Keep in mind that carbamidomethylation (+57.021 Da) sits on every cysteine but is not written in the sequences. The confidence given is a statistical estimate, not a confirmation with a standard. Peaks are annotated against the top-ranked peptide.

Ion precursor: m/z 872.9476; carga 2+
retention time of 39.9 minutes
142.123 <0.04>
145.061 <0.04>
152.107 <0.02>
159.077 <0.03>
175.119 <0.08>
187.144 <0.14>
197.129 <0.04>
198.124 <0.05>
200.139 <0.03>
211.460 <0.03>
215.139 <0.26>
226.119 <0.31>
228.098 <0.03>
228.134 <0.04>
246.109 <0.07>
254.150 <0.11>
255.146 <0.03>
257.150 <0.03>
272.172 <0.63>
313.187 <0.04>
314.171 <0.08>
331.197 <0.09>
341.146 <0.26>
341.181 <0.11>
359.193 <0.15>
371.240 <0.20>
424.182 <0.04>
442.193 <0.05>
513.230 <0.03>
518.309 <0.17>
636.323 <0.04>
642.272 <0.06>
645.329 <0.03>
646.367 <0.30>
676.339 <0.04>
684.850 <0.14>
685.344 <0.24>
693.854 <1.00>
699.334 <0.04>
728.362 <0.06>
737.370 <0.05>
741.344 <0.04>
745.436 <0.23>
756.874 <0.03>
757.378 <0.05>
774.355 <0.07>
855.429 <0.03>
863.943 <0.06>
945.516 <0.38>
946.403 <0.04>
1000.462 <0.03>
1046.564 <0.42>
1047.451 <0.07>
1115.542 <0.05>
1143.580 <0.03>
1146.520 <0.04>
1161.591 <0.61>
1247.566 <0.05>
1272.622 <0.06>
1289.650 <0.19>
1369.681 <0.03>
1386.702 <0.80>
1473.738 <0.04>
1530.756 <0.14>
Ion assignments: 175.119 y1; 272.172 y2; 371.240 y3; 518.309 y4; 646.367 y5; 745.436 y6; 945.516 y8; 1046.564 y9; 1161.591 y10; 1289.650 y11; 645.329 y11(2+); 1386.702 y12; 693.854 y12(2+); 737.370 y13(2+); 1530.756 y14; 215.139 b2; 359.193 b4; 699.334 b7; 1000.462 b10; 255.146 y2-NH3; 1143.580 y10-H2O; 1272.622 y11-NH3; 636.323 y11-H2O(2+); 1369.681 y12-NH3; 684.850 y12-H2O(2+); 685.344 y12-NH3(2+); 728.362 y13-H2O(2+); 756.874 y14-H2O(2+); 197.129 b2-H2O; 254.150 b3-H2O; 341.181 b4-H2O; 187.144 a2; 331.197 a4; 863.943 p-H2O(2+); 145.061 int. GS; 159.077 int. TG; 198.124 int. PQ-CO; 200.139 int. VQ-CO; 226.119 int. PQ; 228.098 int. TGS-H2O; 228.134 int. VQ; 246.109 int. TGS; 341.146 int. PQD; 442.193 int. PQDT; 513.230 int. PQDTA; 642.272 int. PQDTAE; 757.378 y14-H2O(2+) 13C
Possible sequences: {"LTGSPQDTAEVQFVPR": "secure, 99%"}
Modified residues: none
Elemental formula: C76H121N21O26
Calculated mass: 1743.8792 Da
Backbone bonds with an ion: 13 of 15
Source protein: Pilus assembly protein PilY (pilY1, Q0KEK2)
Precursor neutral mass: 1743.881 Da
Residues the ladder does not order: L1-T2, A9-E10

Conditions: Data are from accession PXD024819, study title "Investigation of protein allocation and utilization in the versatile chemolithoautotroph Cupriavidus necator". Sample species: Cupriavidus necator H16. Protein cleavage by trypsin. Data were collected with HCD fragmentation on Q Exactive HF.